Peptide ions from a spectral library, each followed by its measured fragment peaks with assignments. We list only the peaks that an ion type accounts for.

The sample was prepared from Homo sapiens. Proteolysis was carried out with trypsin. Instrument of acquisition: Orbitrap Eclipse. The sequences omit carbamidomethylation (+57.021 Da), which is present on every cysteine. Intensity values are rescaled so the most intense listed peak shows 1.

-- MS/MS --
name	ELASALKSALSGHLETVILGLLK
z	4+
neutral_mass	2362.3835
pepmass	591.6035
# Mass|Abund|Annotation
215.14|0.229|a(2)
260.20|0.100|y(2)
430.30|0.326|y(4)
454.23|0.194|b(5)-H2O
543.39|0.537|y(5)
646.90|0.169|y(12)²⁺
655.07|0.232|y(19)³⁺
656.47|0.356|y(6)
680.88|0.103|b(14)-H2O²⁺
684.08|0.333|y(20)³⁺
690.41|0.342|y(13)²⁺
707.76|0.635|y(21)³⁺
708.09|1.000|y(21)³⁺ M+1
746.96|0.328|y(14)²⁺
795.93|0.219|b(16)-H2O²⁺
796.43|0.236|b(16)-H2O²⁺ M+1
825.99|0.204|y(16)²⁺
845.46|0.289|b(17)-H2O²⁺
853.48|0.110|b(9)-H2O
856.59|0.132|y(8)
985.62|0.185|y(9)
Confidence: confident

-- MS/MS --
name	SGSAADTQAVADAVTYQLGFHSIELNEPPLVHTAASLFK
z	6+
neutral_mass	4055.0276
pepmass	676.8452
# Mass|Abund|Annotation
159.08|0.048|int(SA)
187.07|0.077|int(AD)
214.08|0.049|b(3)-H2O
230.11|0.050|int(TQ)
258.11|0.116|int(AAD)
285.12|0.049|b(4)-H2O
286.14|0.100|int(VAD)
294.18|0.067|y(2)
356.16|0.062|b(5)-H2O
357.18|0.117|int(ELN)
374.17|0.081|b(5)
427.58|0.147|y(12)³⁺
437.74|0.046|y(8)²⁺
489.19|0.093|b(6)
572.23|0.066|b(7)-H2O
592.34|0.177|y(11)²⁺
640.87|1.000|y(12)²⁺
696.39|0.102|y(13)-H2O²⁺
705.39|0.055|y(13)²⁺
705.89|0.070|y(13)²⁺ M+1
718.30|0.157|b(8)
737.42|0.067|y(7)
762.41|0.107|y(14)²⁺
769.74|0.170|y(21)³⁺
771.33|0.159|b(9)-H2O
789.34|0.333|b(9)
807.44|0.155|y(22)³⁺
850.12|0.061|y(23)³⁺
850.46|0.120|y(23)³⁺ M+1
874.48|0.144|y(8)
883.48|0.049|y(16)²⁺
888.40|0.110|b(10)
904.48|0.110|y(24)³⁺
938.16|0.231|y(25)³⁺
938.49|0.550|y(25)³⁺ M+1
973.55|0.048|y(9)
1074.47|0.069|b(12)
1145.50|0.081|b(13)
1183.68|0.093|y(11)
1280.73|0.140|y(12)
Confidence: confident